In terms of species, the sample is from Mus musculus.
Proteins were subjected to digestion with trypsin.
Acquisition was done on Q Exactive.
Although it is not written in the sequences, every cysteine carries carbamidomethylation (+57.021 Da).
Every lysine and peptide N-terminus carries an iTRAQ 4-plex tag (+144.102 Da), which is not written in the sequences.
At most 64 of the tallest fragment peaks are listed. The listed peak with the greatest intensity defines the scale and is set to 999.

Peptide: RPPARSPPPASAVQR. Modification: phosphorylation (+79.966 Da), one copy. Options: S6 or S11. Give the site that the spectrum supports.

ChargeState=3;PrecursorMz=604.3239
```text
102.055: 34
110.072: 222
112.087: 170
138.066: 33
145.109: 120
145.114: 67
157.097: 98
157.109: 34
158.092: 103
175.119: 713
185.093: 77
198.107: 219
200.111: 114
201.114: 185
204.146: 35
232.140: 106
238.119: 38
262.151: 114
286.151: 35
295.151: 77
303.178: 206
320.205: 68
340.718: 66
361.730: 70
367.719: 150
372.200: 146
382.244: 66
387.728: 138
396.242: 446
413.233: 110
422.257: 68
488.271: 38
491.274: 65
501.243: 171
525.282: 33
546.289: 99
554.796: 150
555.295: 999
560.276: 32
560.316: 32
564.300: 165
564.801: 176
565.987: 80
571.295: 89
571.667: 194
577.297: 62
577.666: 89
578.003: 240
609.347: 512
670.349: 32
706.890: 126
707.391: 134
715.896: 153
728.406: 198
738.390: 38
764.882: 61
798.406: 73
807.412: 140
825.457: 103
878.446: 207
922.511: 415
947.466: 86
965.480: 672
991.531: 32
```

y8++ at 413.233, y7 at 728.406 and y9 at 922.511: consistent with S6, not with S11. The peptide is RPPARS(ph)PPPASAVQR; the site is S6.

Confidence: 99%
Annotated peaks: 112.087 is imm R-NH3 | 145.109 is intact tag | 157.109 is y1-H2O | 158.092 is y1-NH3 | 175.119 is y1 | 286.151 is y2-NH3 | 303.178 is y2 | 361.730 is b5++ | 396.242 is b6-H3PO4++ | 413.233 is y8++ | 560.316 is y5 | 571.667 is precursor-H3PO4+++ | 706.890 is y14-H3PO4++ | 707.391 is y14-H3PO4++ isotope | 728.406 is y7 | 825.457 is y8 | 922.511 is y9 | 991.531 is y10-H3PO4